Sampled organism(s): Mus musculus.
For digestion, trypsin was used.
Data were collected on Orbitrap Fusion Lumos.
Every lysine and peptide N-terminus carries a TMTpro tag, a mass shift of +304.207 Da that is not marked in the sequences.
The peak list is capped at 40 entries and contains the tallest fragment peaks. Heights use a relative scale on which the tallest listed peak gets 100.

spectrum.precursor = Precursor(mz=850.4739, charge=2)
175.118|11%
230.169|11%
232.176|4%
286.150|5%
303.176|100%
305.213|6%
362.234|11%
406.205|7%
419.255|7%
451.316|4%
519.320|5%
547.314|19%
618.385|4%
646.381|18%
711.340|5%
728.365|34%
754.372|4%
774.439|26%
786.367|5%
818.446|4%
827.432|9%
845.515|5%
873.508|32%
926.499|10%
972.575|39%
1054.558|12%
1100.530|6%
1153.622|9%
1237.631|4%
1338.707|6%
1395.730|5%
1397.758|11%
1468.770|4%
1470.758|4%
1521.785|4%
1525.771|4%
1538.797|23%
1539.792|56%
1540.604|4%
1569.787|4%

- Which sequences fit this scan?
  #1 GGQVQVVPAAADQR 99%

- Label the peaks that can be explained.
  303.176	y2
972.575	b7
728.365	y7
873.508	b6
774.439	b5
547.314	b3
646.381	b4
1054.558	y10
175.118	y1
362.234	b1
1397.758	b12
926.499	y9
1153.622	y11
827.432	y8
419.255	b2
305.213	cleaved tag
1338.707	y13
711.340	y7-NH3
286.150	y2-NH3
519.320	a3
845.515	a6
618.385	a4

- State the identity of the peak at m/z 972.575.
  The ion at m/z 972.575 is b7, corresponding to the first 7 residues (GGQVQVV), charge 1+.

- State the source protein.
  Tenascin XB (Tnxb, A0A5F8MPH8), residues 3509 to 3522 (not unique: other genes encoding it, 1).